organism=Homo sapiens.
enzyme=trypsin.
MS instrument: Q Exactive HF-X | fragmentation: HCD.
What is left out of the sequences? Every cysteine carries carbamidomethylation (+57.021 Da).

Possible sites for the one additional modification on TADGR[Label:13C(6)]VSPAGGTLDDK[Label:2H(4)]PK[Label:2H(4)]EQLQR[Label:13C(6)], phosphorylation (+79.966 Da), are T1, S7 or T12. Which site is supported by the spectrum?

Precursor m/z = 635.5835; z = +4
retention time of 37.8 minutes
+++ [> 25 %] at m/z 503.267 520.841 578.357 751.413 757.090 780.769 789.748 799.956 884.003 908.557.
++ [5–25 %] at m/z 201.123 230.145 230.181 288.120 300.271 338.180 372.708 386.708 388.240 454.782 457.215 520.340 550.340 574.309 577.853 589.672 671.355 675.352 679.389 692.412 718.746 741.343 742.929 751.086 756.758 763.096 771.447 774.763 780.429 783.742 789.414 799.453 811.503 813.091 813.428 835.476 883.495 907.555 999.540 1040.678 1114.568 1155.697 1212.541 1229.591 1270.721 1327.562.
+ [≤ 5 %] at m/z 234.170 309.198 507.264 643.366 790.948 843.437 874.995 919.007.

TADGR[Label:13C(6)]VS[Phospho]PAGGTLDDK[Label:2H(4)]PK[Label:2H(4)]EQLQR[Label:13C(6)], with S7 as the site. There is a fit between y13(2+) at 771.447, y14(2+) at 799.956 and y16(2+) at 884.003 and S7, and none between y13(2+) at 771.447, y14(2+) at 799.956 and y16(2+) at 884.003 and T12. Localization to S7 is in line with y20(3+) at 751.413, y21(3+) at 789.748 and y22(3+) at 813.428; localization to T1 is not.

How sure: 98%
Peak identities:
int(K[Label:2H(4)]P): 230.181
b3: 288.120
y2: 309.198
b7-98(2+): 338.180
b8-98(2+): 386.708
y7(2+): 454.782
b5: 507.264
y8(2+): 520.841
y4: 550.340
y9(2+): 578.357
y16(3+): 589.672
b7-98: 675.352
y5: 679.389
y11(2+): 692.412
y12(2+): 742.929
y20(3+): 751.413
y13(2+): 771.447
y21(3+): 789.748
y14-18(2+): 790.948
y14(2+): 799.956
y6: 811.503
y22(3+): 813.428
y15(2+): 835.476
b9-98: 843.437
y16-18(2+): 874.995
y16(2+): 884.003
y7: 908.557
y8: 1040.678
y9: 1155.697
y10: 1270.721